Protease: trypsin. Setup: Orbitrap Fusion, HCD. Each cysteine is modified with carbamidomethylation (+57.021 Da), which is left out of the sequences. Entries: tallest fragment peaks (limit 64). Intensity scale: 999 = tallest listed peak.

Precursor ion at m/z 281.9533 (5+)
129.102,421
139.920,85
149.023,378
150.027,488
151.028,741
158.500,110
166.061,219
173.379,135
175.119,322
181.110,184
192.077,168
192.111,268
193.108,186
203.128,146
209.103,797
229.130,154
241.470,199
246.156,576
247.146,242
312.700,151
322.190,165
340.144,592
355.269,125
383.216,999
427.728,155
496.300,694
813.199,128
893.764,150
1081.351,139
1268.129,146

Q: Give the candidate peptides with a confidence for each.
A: LAHMVDDKIHAR - 0.99

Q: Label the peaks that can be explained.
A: 175.119 y1+, 246.156 y2+, 383.216 y3+, 192.111 y3++, 496.300 y4+, 312.700 y5++, 247.146 y6+++, 427.728 y7++, 322.190 b3+, 229.130 y2-NH3+, 181.110 internal AH-CO, 209.103 internal AH, 340.144 internal AHM